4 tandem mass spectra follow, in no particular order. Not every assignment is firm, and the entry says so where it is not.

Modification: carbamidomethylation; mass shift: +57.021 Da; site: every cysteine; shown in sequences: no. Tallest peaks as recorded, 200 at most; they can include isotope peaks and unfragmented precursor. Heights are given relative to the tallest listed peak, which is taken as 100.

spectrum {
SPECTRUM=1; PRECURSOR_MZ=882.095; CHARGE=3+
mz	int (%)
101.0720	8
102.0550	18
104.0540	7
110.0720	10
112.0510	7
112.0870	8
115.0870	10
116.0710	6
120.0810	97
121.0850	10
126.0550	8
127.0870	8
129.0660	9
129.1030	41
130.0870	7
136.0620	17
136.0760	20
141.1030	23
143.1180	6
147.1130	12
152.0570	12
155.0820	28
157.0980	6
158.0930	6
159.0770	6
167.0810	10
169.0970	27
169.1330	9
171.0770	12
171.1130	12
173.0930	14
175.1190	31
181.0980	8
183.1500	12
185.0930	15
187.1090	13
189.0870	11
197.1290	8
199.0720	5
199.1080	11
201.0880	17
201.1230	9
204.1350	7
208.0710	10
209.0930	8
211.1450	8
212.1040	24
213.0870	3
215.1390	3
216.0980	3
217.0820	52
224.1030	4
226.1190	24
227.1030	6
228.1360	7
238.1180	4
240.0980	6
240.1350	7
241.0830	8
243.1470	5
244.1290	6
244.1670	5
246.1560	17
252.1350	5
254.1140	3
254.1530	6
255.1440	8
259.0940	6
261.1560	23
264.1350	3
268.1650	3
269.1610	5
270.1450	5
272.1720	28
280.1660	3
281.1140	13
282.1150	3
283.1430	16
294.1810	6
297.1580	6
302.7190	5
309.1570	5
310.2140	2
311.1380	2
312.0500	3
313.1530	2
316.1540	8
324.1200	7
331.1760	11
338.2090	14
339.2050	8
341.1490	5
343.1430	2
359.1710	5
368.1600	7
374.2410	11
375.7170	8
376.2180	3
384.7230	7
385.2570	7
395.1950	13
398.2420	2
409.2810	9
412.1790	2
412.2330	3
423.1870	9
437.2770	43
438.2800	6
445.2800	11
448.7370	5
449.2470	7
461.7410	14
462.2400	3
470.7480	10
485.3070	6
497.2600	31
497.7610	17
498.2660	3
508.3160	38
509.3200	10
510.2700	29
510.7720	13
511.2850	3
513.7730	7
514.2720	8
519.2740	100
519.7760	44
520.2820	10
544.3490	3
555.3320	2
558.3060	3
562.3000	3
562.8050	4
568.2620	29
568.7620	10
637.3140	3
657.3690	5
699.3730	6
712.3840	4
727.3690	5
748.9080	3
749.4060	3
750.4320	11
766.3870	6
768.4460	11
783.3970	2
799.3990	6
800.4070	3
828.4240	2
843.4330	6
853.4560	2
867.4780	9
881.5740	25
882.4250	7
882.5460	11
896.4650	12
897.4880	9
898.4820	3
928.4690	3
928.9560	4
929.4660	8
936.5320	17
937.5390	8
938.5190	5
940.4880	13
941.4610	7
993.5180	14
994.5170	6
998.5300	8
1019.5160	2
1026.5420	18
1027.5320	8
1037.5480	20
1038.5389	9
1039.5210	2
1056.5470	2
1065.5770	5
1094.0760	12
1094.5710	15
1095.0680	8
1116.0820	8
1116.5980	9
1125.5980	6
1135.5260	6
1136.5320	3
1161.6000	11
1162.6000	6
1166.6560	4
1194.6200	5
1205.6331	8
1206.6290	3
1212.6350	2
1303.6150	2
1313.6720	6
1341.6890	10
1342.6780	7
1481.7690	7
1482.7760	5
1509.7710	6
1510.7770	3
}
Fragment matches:
* 101.0720 = immonium Q
* 102.0550 = immonium E
* 112.0870 = immonium R-NH3
* 120.0810 = immonium F
* 121.0850 = immonium F isotope
* 158.0930 = y1-NH3
* 175.1190 = y1
* 189.0870 = a2
* 199.0720 = b2-H2O
* 217.0820 = b2
* 228.1360 = y4-NH3(2+)
* 255.1440 = y2-NH3
* 272.1720 = y2
* 316.1540 = b3
* 339.2050 = internal PIQ
* 385.2570 = y3
* 395.1950 = b4-H2O
* 412.2330 = internal PTGR
* 470.7480 = y9-H3PO4(2+)
* 519.2740 = y10-H3PO4(2+)
* 519.7760 = y10-H3PO4(2+) isotope
* 520.2820 = y10-H3PO4(2+) 2nd isotope
* 555.3320 = y5-H2O
* 568.2620 = y10(2+)
* 568.7620 = y10(2+) isotope
* 727.3690 = b7
* 843.4330 = y8-H3PO4
* 940.4880 = y9-H3PO4
* 1037.5480 = y10-H3PO4
* 1065.5770 = b10
* 1116.0820 = y21-H3PO4(2+)
* 1135.5260 = y10
* 1136.5320 = y10 isotope
* 1194.6200 = b11-H2O
* 1205.6331 = y12-H3PO4
* 1206.6290 = y12-H3PO4 isotope
* 1212.6350 = b11
* 1303.6150 = y12
* 1341.6890 = b12
* 1481.7690 = a14
* 1482.7760 = a14 isotope
* 1509.7710 = b14
* 1510.7770 = b14 isotope
Suggested sequence: TDVPTGRPIQFEPAPPS[Phospho]SNTSLPR - doubtful or TDVPTGRPIQFEPAPPSS[Phospho]NTSLPR - doubtful or TDVPTGRPIQFEPAPPSSNTS[Phospho]LPR - doubtful or TDVPTGRPIQFEPAPPSSNT[Phospho]SLPR - doubtful
Positional isomers that this scan does not fully resolve.

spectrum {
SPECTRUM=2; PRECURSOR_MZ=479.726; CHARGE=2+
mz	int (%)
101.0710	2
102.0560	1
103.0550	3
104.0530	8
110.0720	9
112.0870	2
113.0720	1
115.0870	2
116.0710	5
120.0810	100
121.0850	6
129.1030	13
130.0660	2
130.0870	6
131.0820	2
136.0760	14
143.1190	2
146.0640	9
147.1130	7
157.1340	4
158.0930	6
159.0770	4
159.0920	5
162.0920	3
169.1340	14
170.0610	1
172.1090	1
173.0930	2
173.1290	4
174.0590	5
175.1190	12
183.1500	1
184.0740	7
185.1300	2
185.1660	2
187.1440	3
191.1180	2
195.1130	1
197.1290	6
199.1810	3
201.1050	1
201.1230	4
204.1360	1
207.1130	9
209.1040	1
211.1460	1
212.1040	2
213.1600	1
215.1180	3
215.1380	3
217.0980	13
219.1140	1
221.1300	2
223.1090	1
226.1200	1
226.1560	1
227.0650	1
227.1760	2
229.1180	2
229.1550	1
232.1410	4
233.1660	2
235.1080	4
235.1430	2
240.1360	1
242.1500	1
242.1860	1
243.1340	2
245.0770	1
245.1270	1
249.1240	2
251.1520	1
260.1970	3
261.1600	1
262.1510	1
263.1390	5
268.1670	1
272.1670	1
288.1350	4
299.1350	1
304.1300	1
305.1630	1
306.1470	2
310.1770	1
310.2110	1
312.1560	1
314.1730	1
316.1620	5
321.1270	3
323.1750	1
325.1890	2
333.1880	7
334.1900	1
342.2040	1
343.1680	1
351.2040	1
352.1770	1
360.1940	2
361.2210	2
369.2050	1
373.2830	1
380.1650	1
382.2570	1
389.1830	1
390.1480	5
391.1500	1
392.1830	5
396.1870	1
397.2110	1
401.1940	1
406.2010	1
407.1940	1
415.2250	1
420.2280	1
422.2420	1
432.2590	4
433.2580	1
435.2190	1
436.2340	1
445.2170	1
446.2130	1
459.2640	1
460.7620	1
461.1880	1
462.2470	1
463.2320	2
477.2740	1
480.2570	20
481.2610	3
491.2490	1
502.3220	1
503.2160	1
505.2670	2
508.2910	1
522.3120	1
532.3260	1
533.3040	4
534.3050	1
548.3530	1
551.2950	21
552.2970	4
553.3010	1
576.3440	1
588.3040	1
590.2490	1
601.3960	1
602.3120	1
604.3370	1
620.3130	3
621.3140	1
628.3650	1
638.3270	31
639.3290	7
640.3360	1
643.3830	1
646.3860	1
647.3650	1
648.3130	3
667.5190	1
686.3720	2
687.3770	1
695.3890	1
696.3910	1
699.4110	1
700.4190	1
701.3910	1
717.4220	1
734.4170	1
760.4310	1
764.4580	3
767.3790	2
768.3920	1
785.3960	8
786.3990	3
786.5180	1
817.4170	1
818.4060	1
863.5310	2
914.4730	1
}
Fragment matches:
* 104.0530 = immonium M
* 112.0870 = immonium R-NH3
* 120.0810 = immonium F
* 121.0850 = immonium F isotope
* 131.0820 = internal SA-CO
* 146.0640 = a1
* 158.0930 = y1-NH3
* 159.0770 = internal SA
* 174.0590 = b1
* 175.1190 = y1
* 191.1180 = internal AF-CO
* 207.1130 = internal FS-CO
* 217.0980 = internal FS-H2O
* 219.1140 = internal AF
* 221.1300 = internal FT-CO
* 232.1410 = y2
* 235.1080 = internal FS
* 249.1240 = internal FT
* 288.1350 = internal FSA-H2O
* 306.1470 = internal FSA
* 316.1620 = y3-NH3
* 321.1270 = b2
* 333.1880 = y3
* 334.1900 = y3 isotope
* 380.1650 = a3
* 390.1480 = b3-H2O
* 391.1500 = b3-H2O isotope
* 407.1940 = internal SAFT
* 461.1880 = b4-H2O
* 462.2470 = y4-H2O
* 463.2320 = y4-NH3
* 551.2950 = y5
* 552.2970 = y5 isotope
* 553.3010 = y5 2nd isotope
* 620.3130 = y6-H2O
* 621.3140 = y6-H2O isotope
* 638.3270 = y6
* 639.3290 = y6 isotope
* 640.3360 = y6 2nd isotope
* 767.3790 = y7-H2O
* 785.3960 = y7
* 786.3990 = y7 isotope
Suggested sequence: [Acetyl]-MFSAFTGR - confident
Intensity explained: 54%

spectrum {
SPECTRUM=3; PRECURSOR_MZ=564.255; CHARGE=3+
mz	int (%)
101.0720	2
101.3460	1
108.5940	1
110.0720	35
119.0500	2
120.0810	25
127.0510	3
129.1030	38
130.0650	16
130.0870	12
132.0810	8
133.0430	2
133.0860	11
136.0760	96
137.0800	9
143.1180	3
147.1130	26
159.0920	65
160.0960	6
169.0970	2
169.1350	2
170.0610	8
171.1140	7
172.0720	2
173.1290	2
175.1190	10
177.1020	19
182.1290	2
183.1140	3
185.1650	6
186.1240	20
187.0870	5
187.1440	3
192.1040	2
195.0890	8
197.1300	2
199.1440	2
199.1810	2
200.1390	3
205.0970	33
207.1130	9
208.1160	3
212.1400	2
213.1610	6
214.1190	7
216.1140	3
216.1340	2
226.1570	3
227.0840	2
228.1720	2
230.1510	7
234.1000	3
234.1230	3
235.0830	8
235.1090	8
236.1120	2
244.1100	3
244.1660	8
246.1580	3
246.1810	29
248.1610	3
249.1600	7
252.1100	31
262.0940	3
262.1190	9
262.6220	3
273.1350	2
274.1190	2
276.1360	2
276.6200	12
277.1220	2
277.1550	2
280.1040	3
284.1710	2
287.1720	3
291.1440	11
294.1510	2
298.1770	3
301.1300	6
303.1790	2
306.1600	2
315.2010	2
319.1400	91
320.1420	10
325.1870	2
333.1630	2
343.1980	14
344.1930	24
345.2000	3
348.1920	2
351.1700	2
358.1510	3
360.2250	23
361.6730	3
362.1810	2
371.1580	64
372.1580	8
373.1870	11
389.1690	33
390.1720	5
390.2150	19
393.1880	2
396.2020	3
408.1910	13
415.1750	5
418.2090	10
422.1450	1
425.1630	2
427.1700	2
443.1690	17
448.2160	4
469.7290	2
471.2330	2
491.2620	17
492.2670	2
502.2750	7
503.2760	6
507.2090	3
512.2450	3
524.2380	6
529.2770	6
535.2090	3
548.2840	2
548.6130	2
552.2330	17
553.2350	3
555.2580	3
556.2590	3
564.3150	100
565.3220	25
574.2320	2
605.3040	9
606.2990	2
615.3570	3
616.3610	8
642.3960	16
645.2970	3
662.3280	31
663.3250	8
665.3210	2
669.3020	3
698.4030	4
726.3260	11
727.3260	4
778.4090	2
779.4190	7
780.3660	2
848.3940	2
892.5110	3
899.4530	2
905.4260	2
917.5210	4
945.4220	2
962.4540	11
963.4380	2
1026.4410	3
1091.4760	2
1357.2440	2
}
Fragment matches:
* 110.0720 = immonium H
* 120.0810 = immonium F
* 129.1030 = y1-H2O
* 130.0870 = y1-NH3
* 136.0760 = immonium Y
* 137.0800 = immonium Y isotope
* 143.1180 = internal LG-CO
* 147.1130 = y1
* 159.0920 = immonium W
* 160.0960 = immonium W isotope
* 171.1140 = internal LG
* 172.0720 = internal GN
* 177.1020 = internal FG-CO
* 195.0890 = b3(2+)
* 205.0970 = internal FG
* 216.1140 = internal GW-CO
* 230.1510 = y2-CH4SO
* 234.1000 = b2-H2O
* 234.1230 = internal NF-CO
* 235.0830 = b2-NH3
* 244.1100 = internal GW
* 249.1600 = internal YL-CO
* 252.1100 = b2
* 262.1190 = internal NF
* 273.1350 = internal HY-CO
* 276.1360 = y2-H2O
* 276.6200 = b4(2+)
* 277.1220 = b4(2+) isotope
* 277.1550 = internal YL
* 287.1720 = y3-CH4SO
* 294.1510 = y2
* 301.1300 = internal HY
* 319.1400 = internal GNF
* 320.1420 = internal GNF isotope
* 333.1630 = b5(2+)
* 344.1930 = y4-CH4SO
* 345.2000 = y4-CH4SO isotope
* 351.1700 = y3
* 358.1510 = internal WGN
* 361.6730 = b6(2+)
* 371.1580 = b3-H2O
* 372.1580 = b3-H2O isotope
* 389.1690 = b3
* 390.1720 = b3 isotope
* 408.1910 = y4
* 415.1750 = internal NHY
* 471.2330 = internal HYLG
* 491.2620 = y5-CH4SO
* 492.2670 = y5-CH4SO isotope
* 524.2380 = a4
* 535.2090 = b4-NH3
* 552.2330 = b4
* 553.2350 = b4 isotope
* 555.2580 = y5
* 605.3040 = y6-CH4SO
* 662.3280 = y7-CH4SO
* 665.3210 = b5
* 669.3020 = y6
* 726.3260 = y7
* 727.3260 = y7 isotope
* 905.4260 = y9-CH4SO
* 962.4540 = y10-CH4SO
* 1026.4410 = y10
Suggested sequence: HNHYLGGWGNFGGM[Oxidation]K - confident
Intensity explained: 60%

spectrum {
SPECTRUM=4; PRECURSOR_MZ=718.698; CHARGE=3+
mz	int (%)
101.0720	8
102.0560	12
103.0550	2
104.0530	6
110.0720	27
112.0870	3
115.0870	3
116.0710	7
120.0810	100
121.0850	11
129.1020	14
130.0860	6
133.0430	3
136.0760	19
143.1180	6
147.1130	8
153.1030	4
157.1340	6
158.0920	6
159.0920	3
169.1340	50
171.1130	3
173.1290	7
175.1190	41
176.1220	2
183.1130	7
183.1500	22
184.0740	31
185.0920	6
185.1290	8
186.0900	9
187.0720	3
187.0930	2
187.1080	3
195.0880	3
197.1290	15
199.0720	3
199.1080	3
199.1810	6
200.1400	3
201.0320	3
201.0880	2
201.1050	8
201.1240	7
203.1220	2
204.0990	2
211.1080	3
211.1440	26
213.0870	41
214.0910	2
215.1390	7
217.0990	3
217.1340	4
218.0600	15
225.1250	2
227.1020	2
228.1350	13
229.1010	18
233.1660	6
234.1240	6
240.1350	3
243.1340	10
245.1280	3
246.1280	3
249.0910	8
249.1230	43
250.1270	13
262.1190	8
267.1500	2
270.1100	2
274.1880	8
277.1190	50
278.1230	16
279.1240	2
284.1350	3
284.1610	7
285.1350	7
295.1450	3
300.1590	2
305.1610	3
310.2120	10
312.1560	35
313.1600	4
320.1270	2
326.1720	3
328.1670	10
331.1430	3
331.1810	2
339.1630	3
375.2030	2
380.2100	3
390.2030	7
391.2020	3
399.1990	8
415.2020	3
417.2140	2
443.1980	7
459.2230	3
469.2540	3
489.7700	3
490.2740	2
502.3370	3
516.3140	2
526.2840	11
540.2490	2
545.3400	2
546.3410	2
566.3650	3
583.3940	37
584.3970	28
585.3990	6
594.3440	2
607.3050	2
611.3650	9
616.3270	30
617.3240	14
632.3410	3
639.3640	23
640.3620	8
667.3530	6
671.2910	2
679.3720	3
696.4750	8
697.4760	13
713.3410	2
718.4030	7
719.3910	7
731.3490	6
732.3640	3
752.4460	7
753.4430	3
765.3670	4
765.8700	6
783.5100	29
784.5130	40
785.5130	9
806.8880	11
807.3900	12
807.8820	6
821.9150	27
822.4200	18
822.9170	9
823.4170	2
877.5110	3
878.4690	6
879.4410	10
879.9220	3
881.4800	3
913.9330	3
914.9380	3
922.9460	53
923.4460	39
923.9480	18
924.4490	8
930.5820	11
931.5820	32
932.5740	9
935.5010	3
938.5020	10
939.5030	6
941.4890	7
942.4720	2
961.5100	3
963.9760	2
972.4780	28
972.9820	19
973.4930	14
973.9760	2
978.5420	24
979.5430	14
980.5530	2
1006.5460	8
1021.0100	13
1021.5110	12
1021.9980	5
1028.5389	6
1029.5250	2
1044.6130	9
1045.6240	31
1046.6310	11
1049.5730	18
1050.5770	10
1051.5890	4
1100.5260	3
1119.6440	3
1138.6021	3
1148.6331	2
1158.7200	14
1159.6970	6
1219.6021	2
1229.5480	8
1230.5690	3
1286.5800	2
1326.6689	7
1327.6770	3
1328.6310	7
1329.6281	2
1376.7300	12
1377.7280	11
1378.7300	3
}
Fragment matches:
* 102.0560 = immonium E
* 112.0870 = immonium R-NH3
* 120.0810 = immonium F
* 121.0850 = immonium F isotope
* 158.0920 = y1-NH3
* 175.1190 = y1
* 176.1220 = y1 isotope
* 183.1500 = a2
* 211.1440 = b2
* 284.1610 = internal PVS
* 305.1610 = y2-NH3
* 310.2120 = b3
* 326.1720 = internal PLD
* 469.2540 = y3
* 607.3050 = b11(2+)
* 616.3270 = y4
* 713.3410 = y5-H2O
* 731.3490 = y5
* 765.3670 = y12(2+)
* 765.8700 = y12(2+) isotope
* 821.9150 = y13(2+)
* 822.4200 = y13(2+) isotope
* 822.9170 = y13(2+) 2nd isotope
* 823.4170 = y13(2+) 3rd isotope
* 913.9330 = y15-H2O(2+)
* 922.9460 = y15(2+)
* 923.4460 = y15(2+) isotope
* 923.9480 = y15(2+) 2nd isotope
* 924.4490 = y15(2+) 3rd isotope
* 941.4890 = y7
* 963.9760 = y16-NH3(2+)
* 972.4780 = y16(2+)
* 972.9820 = y16(2+) isotope
* 1021.0100 = y17(2+)
* 1021.5110 = y17(2+) isotope
Suggested sequence: LPVSDISREESPLDFFFR - confident
Intensity explained: 29%

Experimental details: The biological source of the sample is Neurospora crassa. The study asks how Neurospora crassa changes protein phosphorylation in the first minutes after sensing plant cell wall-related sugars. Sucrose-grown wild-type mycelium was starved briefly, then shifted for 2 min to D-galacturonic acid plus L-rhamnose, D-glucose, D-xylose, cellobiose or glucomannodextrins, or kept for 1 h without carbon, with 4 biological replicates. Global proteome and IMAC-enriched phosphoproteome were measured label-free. The peptides come from proteins digested with trypsin. These spectra were measured on Q Exactive.